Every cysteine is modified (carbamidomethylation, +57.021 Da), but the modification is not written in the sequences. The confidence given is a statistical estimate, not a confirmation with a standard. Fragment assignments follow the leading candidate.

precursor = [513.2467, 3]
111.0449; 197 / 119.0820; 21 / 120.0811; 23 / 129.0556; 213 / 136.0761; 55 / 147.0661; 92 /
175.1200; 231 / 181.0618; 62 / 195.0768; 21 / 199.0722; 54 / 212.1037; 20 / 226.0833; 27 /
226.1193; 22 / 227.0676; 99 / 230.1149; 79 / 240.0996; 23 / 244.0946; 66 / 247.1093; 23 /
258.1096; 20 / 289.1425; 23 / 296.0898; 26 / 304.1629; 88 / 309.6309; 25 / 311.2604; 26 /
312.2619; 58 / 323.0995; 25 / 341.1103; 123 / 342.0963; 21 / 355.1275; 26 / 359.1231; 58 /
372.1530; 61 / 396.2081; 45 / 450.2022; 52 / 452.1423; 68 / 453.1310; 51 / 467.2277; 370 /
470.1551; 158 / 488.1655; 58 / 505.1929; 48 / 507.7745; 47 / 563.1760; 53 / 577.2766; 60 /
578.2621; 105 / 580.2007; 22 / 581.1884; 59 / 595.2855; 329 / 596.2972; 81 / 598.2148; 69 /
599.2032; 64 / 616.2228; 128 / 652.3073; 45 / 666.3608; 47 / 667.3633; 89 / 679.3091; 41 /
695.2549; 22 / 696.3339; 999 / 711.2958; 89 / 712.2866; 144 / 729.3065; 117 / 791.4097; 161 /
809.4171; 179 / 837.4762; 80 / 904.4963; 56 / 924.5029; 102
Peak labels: 175.1200 is y1 +R; 304.1629 is y2 +E; 467.2277 is y3 +Y; 595.2855 is y4 +Q; 696.3339 is y5 +T; 809.4171 is y6 +L; 359.1231 is b3 +EDN; 488.1655 is b4 +E; 616.2228 is b5 +Q; 729.3065 is b6 +L; 450.2022 is y3-NH3; 577.2766 is y4-H2O; 578.2621 is y4-NH3; 289.1425 is y4-H2O++; 679.3091 is y5-NH3; 791.4097 is y6-H2O; 396.2081 is y6-H2O++; 904.4963 is y7-H2O; 227.0676 is b2-H2O; 341.1103 is b3-H2O; 342.0963 is b3-NH3; 470.1551 is b4-H2O; 598.2148 is b5-H2O; 599.2032 is b5-NH3; 711.2958 is b6-H2O; 712.2866 is b6-NH3; 212.1037 is int TQ-H2O; 226.0833 is int NE-H2O; 230.1149 is int TQ; 240.0996 is int EQ-H2O; 244.0946 is int NE; 258.1096 is int EQ; 372.1530 is int NEQ; 136.0761 is Imm-Y
Sequences that fit:
1. EDNEQLLTQYER 0.98
Calculated monoisotopic mass: 1536.7056 Da
Precursor error: +8.2 ppm
Intensity explained: 71%
Cleavages seen: 9 of 11
Neutral mass: 1536.718 Da
Residues the ladder does not order: E1-N3

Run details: The sample was taken from Homo sapiens. Proteins were cut into peptides with trypsin. Ion dissociation was performed by HCD.